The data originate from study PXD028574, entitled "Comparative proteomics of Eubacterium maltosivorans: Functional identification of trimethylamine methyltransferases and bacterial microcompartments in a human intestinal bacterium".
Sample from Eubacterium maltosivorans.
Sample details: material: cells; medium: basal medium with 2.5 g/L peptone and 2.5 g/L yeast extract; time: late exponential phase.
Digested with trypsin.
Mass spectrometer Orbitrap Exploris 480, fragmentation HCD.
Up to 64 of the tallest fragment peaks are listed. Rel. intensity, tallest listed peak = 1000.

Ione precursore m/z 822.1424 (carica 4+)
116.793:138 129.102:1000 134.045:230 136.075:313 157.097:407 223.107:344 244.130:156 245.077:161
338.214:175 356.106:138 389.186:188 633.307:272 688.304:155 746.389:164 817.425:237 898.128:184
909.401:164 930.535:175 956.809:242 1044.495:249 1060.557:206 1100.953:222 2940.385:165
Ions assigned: 134.045 (y1 +D) | 633.307 (y5) | 746.389 (y6 +L) | 817.425 (y7 +A) | 157.097 (b2 +GV) | 244.130 (b3 +S) | 245.077 (y2-H2O) | 389.186 (b4-H2O) | 129.102 (a2) | 136.075 (immonium Y)
Peptide call: GVSYMENNAGWHGKGPNAEQVEIALKELED
Est. probability: 60%
Observed mass: 3284.540 Da